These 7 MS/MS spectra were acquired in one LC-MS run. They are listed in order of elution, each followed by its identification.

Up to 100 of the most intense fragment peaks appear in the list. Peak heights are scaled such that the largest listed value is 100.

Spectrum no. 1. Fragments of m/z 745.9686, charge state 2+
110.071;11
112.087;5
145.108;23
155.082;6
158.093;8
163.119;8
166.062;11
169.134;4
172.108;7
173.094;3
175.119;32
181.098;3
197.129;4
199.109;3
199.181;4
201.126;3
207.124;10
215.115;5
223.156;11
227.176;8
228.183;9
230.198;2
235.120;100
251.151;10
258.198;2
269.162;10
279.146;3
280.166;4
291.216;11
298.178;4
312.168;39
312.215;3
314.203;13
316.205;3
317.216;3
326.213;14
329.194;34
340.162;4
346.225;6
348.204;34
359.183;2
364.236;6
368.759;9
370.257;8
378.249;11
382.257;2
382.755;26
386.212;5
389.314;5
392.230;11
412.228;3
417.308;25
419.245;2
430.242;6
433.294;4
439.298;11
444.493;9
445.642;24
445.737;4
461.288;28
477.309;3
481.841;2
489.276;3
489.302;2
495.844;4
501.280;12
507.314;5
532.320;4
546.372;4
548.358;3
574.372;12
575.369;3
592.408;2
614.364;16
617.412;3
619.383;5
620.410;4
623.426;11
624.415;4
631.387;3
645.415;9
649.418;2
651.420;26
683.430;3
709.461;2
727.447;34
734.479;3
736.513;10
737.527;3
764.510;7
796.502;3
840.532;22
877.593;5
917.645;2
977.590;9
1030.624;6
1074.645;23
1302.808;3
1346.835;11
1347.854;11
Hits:
- [+144.1021]-K[+144.1021]PHIIIATPGR, probability 90%
Calculated monoisotopic mass: 1489.9337 Da
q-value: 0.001
Species: Homo sapiens
Observed mass: 1489.923 Da
Order not shown by the fragments: P9-G10
Annotation:
m/z 110.071: H immonium
m/z 112.087: R-NH3 immonium
m/z 145.108: tag ion
m/z 158.093: y1-NH3
m/z 175.119: y1
m/z 215.115: y2-NH3
m/z 312.168: y3-NH3
m/z 329.194: y3
m/z 348.204: int. PHI
m/z 364.236: int. HII
m/z 389.314: a1
m/z 412.228: y4-H2O
m/z 417.308: b1
m/z 430.242: y4
m/z 439.298: b5²⁺
m/z 461.288: int. PHII
m/z 489.302: y9²⁺
m/z 495.844: b6²⁺
m/z 501.280: y5
m/z 574.372: int. PHIII
m/z 575.369: int. PHIII iso1
m/z 614.364: y6
m/z 623.426: a3
m/z 645.415: int. PHIIIA
m/z 651.420: b3
m/z 727.447: y7
m/z 736.513: a4
m/z 737.527: a4 iso1
m/z 764.510: b4
m/z 840.532: y8
m/z 877.593: b5
m/z 977.590: y9
m/z 1074.645: y10

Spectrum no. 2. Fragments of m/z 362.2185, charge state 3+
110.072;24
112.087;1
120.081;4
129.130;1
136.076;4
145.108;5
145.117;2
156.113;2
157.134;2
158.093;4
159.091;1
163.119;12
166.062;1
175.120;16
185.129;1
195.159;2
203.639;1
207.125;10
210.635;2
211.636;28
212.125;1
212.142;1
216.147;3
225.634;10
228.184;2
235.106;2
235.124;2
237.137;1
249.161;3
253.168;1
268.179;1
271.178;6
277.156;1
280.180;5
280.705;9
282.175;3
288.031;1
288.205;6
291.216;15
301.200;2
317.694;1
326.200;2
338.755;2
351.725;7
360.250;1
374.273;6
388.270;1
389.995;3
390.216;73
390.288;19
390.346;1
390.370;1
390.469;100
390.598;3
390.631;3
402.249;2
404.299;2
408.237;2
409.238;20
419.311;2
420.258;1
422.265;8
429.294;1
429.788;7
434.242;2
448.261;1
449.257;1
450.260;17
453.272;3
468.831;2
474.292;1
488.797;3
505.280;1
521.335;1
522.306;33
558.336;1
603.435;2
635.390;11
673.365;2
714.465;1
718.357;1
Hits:
- [+144.1021]-APHLAYLR, probability 99%
Calculated monoisotopic mass: 1083.6311 Da
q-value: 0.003
Species: Homo sapiens
Observed mass: 1083.634 Da
Order not shown by the fragments: P2-H3
Annotation:
m/z 110.072: H immonium
m/z 112.087: R-NH3 immonium
m/z 136.076: Y immonium
m/z 145.108: tag ion
m/z 157.134: int. LA-CO
m/z 158.093: y1-NH3
m/z 175.120: y1
m/z 185.129: int. LA
m/z 207.125: int. PH-CO
m/z 216.147: b1
m/z 225.634: b3²⁺
m/z 235.106: int. AY
m/z 235.124: int. PH
m/z 249.161: int. YL-CO
m/z 271.178: y2-NH3
m/z 277.156: int. YL
m/z 282.175: b4²⁺
m/z 288.205: y2
m/z 317.694: b5²⁺
m/z 422.265: a3
m/z 434.242: y3-NH3
m/z 450.260: b3
m/z 505.280: y4-NH3
m/z 522.306: y4
m/z 635.390: y5

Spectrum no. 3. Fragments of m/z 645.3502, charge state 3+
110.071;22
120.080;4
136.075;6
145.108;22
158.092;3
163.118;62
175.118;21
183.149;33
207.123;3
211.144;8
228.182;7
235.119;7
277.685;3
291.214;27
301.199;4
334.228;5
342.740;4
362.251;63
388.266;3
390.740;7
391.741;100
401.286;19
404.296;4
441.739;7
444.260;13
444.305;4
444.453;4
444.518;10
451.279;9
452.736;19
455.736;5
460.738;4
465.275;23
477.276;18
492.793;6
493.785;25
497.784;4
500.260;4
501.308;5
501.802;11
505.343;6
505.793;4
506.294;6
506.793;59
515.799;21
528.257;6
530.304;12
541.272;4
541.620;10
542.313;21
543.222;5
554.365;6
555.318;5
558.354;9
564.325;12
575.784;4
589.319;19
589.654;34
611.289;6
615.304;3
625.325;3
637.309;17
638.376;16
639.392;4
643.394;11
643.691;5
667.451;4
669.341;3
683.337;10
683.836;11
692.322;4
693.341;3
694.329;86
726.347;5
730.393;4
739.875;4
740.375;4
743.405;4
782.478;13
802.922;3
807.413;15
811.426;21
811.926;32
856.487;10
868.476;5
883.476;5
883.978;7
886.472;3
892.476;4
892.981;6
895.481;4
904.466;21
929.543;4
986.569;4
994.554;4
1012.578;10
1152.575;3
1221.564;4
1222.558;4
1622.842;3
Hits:
- [+144.1021]-HK[+144.1021]LDFTPIGC[+57.0215]DAK[+144.1021], probability 90%
Calculated monoisotopic mass: 1933.0457 Da
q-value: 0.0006
Species: Homo sapiens
Observed mass: 1933.029 Da
Order not shown by the fragments: H1-K2
Annotation:
m/z 110.071: H immonium
m/z 120.080: F immonium
m/z 145.108: tag ion
m/z 183.149: int. PI-CO
m/z 211.144: int. PI
m/z 277.685: b2²⁺
m/z 291.214: y1
m/z 334.228: b3²⁺
m/z 362.251: y2
m/z 391.741: b4²⁺
m/z 452.736: y7²⁺
m/z 465.275: b5²⁺
m/z 477.276: y3
m/z 501.308: int. K[+144.1021]LD
m/z 506.793: b6-H2O²⁺
m/z 515.799: b6²⁺
m/z 543.222: int. PIGC[+57.0215]D
m/z 554.365: b2
m/z 555.318: b7-H2O²⁺
m/z 564.325: b7²⁺
m/z 637.309: y4
m/z 667.451: b3
m/z 694.329: y5
m/z 782.478: b4
m/z 807.413: y6
m/z 904.466: y7
m/z 929.543: b5
m/z 1012.578: b6-H2O
m/z 1152.575: y9

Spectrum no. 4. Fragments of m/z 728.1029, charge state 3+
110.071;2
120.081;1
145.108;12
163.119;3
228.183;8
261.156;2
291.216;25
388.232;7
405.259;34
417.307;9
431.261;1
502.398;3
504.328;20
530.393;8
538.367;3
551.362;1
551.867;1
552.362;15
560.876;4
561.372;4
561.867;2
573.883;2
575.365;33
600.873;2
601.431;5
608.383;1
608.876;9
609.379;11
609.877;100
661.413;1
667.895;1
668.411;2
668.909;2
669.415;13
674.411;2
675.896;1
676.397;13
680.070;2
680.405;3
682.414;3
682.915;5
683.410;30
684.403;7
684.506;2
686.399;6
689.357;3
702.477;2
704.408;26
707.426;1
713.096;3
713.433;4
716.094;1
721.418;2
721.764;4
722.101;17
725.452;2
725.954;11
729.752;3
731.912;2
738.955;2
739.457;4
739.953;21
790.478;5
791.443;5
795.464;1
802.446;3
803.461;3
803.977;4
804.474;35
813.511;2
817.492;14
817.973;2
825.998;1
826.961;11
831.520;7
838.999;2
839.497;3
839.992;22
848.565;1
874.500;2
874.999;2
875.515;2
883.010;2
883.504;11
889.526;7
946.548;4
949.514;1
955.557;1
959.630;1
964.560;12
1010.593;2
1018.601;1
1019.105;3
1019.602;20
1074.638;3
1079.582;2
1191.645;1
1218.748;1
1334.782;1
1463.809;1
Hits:
- [+144.1021]-K[+144.1021]IATEK[+144.1021]DFLEAVNK[+144.1021], probability 99%
Calculated monoisotopic mass: 2181.2856 Da
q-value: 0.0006
Species: Homo sapiens
Observed mass: 2181.287 Da
Order not shown by the fragments: none
Annotation:
m/z 120.081: F immonium
m/z 145.108: tag ion
m/z 261.156: int. FL
m/z 291.216: y1
m/z 388.232: y2-NH3
m/z 405.259: y2
m/z 417.307: b1
m/z 502.398: a2
m/z 504.328: y3
m/z 530.393: b2
m/z 552.362: b6²⁺
m/z 575.365: y4
m/z 600.873: b7-H2O²⁺
m/z 601.431: b3
m/z 609.877: b7²⁺
m/z 674.411: b8-H2O²⁺
m/z 676.397: y9²⁺
m/z 683.410: b8²⁺
m/z 686.399: y5-H2O
m/z 702.477: b4
m/z 704.408: y5
m/z 722.101: precursor-H2O³⁺
m/z 731.912: y10-H2O²⁺
m/z 739.953: b9²⁺
m/z 791.443: y11²⁺
m/z 795.464: b10-H2O²⁺
m/z 804.474: b10²⁺
m/z 813.511: b5-H2O
m/z 817.492: y6
m/z 826.961: y12²⁺
m/z 831.520: b5
m/z 839.992: b11²⁺
m/z 874.500: y13-H2O²⁺
m/z 874.999: y13-H2O²⁺ iso1
m/z 875.515: y13-H2O²⁺ iso2
m/z 883.504: y13²⁺
m/z 889.526: b12²⁺
m/z 946.548: b13²⁺
m/z 964.560: y7
m/z 1079.582: y8
m/z 1218.748: b7
m/z 1463.809: y10-NH3

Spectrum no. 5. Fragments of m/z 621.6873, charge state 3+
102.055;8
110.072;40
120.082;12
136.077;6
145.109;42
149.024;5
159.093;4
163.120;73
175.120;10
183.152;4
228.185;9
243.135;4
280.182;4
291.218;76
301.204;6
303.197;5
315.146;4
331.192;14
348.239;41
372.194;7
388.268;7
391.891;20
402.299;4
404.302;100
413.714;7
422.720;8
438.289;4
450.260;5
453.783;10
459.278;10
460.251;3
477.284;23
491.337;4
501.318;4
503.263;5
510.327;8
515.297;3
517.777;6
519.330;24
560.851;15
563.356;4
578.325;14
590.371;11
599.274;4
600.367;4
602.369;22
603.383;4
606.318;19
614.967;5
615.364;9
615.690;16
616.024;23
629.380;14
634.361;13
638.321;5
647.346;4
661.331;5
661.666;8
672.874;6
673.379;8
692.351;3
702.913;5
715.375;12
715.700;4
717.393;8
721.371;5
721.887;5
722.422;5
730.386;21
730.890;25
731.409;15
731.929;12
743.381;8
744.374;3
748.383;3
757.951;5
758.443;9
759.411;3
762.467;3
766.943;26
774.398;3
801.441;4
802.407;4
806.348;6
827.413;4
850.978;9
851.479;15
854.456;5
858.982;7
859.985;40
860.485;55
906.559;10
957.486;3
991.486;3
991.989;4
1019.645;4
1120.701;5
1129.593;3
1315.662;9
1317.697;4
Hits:
- [+144.1021]-WAGFHTIK[+144.1021]DDIK[+144.1021], probability 99%
Calculated monoisotopic mass: 1862.0416 Da
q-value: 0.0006
Species: Homo sapiens
Observed mass: 1862.040 Da
Order not shown by the fragments: A2-G3
Annotation:
m/z 110.072: H immonium
m/z 120.082: F immonium
m/z 145.109: tag ion
m/z 159.093: W immonium
m/z 291.218: y1
m/z 303.197: a1
m/z 331.192: b1
m/z 372.194: b5²⁺
m/z 404.302: y2
m/z 413.714: b6-H2O²⁺
m/z 422.720: b6²⁺
m/z 453.783: y5²⁺
m/z 501.318: y3-H2O
m/z 503.263: int. K[+144.1021]DD
m/z 510.327: y6²⁺
m/z 519.330: y3
m/z 560.851: y7²⁺
m/z 578.325: a4
m/z 602.369: int. TIK[+144.1021]D
m/z 606.318: b4
m/z 615.364: b8²⁺
m/z 615.690: precursor-H2O³⁺
m/z 616.024: precursor-NH3³⁺
m/z 629.380: y8²⁺
m/z 634.361: y4
m/z 672.874: b9²⁺
m/z 673.379: b9²⁺ iso1
m/z 702.913: y9²⁺
m/z 722.422: y10-H2O²⁺
m/z 730.386: b10²⁺
m/z 730.890: b10²⁺ iso1
m/z 743.381: b5
m/z 744.374: b5 iso1
m/z 766.943: y11²⁺
m/z 906.559: y5
m/z 1019.645: y6
m/z 1120.701: y7

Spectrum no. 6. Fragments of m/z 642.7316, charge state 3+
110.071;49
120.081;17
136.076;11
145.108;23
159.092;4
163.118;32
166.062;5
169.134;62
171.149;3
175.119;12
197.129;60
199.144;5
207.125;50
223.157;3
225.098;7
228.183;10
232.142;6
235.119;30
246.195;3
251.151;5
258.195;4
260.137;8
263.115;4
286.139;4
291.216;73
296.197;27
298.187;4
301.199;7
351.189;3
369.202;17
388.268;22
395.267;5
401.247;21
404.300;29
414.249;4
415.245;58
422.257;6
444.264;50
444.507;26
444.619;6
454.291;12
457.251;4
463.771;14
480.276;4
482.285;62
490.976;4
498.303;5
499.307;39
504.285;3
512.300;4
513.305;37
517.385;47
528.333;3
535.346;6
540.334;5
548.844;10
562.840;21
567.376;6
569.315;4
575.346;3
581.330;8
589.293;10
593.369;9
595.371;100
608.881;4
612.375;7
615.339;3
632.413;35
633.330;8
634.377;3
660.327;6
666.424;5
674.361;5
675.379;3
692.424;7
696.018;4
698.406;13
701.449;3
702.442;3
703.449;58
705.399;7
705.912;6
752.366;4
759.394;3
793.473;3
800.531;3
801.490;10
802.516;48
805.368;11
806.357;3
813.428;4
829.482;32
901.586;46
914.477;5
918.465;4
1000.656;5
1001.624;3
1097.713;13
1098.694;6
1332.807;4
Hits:
- [+144.1021]-SHILPHPVVVADLLK[+144.1021], probability 99%
Calculated monoisotopic mass: 1925.1706 Da
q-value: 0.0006
Species: Homo sapiens
Observed mass: 1925.173 Da
Order not shown by the fragments: none
Annotation:
m/z 110.071: H immonium
m/z 145.108: tag ion
m/z 169.134: int. PV-CO
m/z 171.149: int. VV-CO
m/z 197.129: int. PV
m/z 199.144: int. VV
m/z 207.125: int. PH-CO
m/z 223.157: int. HI-CO
m/z 232.142: b1
m/z 235.119: int. PH
m/z 251.151: int. HI
m/z 286.139: int. VAD
m/z 291.216: y1
m/z 296.197: int. PVV
m/z 298.187: b4²⁺
m/z 351.189: b2-H2O
m/z 369.202: b2
m/z 395.267: int. PVVV
m/z 404.300: y2
m/z 415.245: b6²⁺
m/z 454.291: a3
m/z 463.771: b7²⁺
m/z 482.285: b3
m/z 513.305: b8²⁺
m/z 517.385: y3
m/z 562.840: b9²⁺
m/z 567.376: a4
m/z 581.330: int. PVVVAD
m/z 595.371: b4
m/z 608.881: y10-H2O²⁺
m/z 612.375: b10²⁺
m/z 632.413: y4
m/z 692.424: b5
m/z 703.449: y5
m/z 801.490: a6
m/z 802.516: y6
m/z 829.482: b6
m/z 901.586: y7
m/z 1000.656: y8
m/z 1097.713: y9

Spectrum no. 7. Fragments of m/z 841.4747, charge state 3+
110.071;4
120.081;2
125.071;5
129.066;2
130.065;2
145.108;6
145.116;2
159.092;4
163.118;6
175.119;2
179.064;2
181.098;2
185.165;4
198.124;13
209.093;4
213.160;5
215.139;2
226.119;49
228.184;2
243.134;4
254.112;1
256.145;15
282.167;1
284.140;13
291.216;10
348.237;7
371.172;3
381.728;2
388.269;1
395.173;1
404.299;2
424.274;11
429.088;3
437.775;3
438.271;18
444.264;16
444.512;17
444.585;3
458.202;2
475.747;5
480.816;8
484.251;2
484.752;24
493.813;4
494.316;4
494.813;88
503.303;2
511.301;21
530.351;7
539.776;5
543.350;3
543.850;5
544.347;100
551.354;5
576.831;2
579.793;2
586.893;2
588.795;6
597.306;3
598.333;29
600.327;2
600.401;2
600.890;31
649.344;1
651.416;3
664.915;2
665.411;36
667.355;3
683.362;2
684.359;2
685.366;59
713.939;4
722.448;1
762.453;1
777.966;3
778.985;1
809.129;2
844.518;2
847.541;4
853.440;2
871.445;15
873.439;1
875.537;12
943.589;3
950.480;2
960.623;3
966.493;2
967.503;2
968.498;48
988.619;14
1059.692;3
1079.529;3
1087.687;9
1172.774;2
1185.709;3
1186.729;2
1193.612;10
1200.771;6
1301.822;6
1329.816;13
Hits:
- [+144.1021]-HLRPGGILVLEPQPWSSYGK[+144.1021], probability 99%
Calculated monoisotopic mass: 2521.4049 Da
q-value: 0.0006
Species: Homo sapiens
Observed mass: 2521.402 Da
Order not shown by the fragments: L2-R3, P4-G6
Annotation:
m/z 110.071: H immonium
m/z 145.108: tag ion
m/z 159.092: W immonium
m/z 185.165: int. LV-CO
m/z 198.124: int. PQ-CO
m/z 213.160: int. LV
m/z 215.139: int. LE-CO
m/z 226.119: int. PQ
m/z 243.134: int. LE
m/z 256.145: int. PW-CO
m/z 282.167: b1
m/z 284.140: int. PW
m/z 291.216: y1
m/z 348.237: y2
m/z 371.172: int. PWS
m/z 381.728: b6²⁺
m/z 424.274: int. LRPG
m/z 438.271: b7²⁺
m/z 458.202: int. PWSS
m/z 475.747: y7-H2O²⁺
m/z 484.752: y7²⁺
m/z 494.813: b8²⁺
m/z 511.301: y3
m/z 539.776: y8-H2O²⁺
m/z 544.347: b9²⁺
m/z 551.354: b3
m/z 588.795: y9-NH3²⁺
m/z 597.306: y9²⁺
m/z 598.333: y4
m/z 600.890: b10²⁺
m/z 665.411: b11²⁺
m/z 667.355: y5-H2O
m/z 685.366: y5
m/z 713.939: b12²⁺
m/z 762.453: b6
m/z 777.966: b13²⁺
m/z 847.541: a7
m/z 853.440: y6-H2O
m/z 871.445: y6
m/z 875.537: b7
m/z 950.480: y7-H2O
m/z 960.623: a8
m/z 968.498: y7
m/z 988.619: b8
m/z 1059.692: a9
m/z 1079.529: y8-NH3
m/z 1087.687: b9
m/z 1172.774: a10
m/z 1193.612: y9
m/z 1200.771: b10
m/z 1301.822: a11
m/z 1329.816: b11

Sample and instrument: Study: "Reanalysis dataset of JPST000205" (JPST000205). The sample derives from Homo sapiens. Sample conditions: strain: HCT116; material: cells; health: colorectal cancer; itraq mix: metastatic clone (116, 117) vs non-metastatic parent clone (114, 115). Protease: trypsin. MS used: LTQ Orbitrap Velos.